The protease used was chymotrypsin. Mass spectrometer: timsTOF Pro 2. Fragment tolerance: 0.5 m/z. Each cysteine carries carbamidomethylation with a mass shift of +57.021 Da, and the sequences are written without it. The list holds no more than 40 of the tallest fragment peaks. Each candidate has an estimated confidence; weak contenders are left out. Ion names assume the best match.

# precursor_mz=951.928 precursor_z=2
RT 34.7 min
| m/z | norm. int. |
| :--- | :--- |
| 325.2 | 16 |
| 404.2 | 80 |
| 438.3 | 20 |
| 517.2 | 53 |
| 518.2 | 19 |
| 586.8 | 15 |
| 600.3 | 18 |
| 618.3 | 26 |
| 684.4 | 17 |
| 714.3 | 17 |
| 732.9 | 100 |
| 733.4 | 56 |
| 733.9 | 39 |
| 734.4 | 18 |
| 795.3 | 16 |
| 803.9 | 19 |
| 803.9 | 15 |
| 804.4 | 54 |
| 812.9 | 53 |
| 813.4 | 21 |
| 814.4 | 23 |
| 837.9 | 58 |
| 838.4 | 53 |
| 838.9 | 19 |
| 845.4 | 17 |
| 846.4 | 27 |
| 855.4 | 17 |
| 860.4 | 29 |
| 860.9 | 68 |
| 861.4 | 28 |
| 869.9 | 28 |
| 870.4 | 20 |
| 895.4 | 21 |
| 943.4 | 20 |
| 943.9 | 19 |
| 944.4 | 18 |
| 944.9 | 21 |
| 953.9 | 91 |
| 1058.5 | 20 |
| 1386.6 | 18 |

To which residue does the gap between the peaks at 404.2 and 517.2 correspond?
The two peaks differ by 113.0; this matches leucine or isoleucine (L/I), residue mass 113.1.

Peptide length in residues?
Peptide length = 15 residues.

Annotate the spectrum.
814.4 y6, 1058.5 y8, 586.8 y9²⁺, 1386.6 y11, 895.4 y14²⁺, 404.2 b3, 517.2 b4, 618.3 b5, 845.4 b7, 812.9 b13²⁺, 600.3 b5-H2O, 714.3 b6-H2O, 518.2 b4 M+1

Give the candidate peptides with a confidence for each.
NCEITNLEDYRESIF
ID confidence: high

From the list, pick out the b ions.
b3, b4, b5, b7 and b13.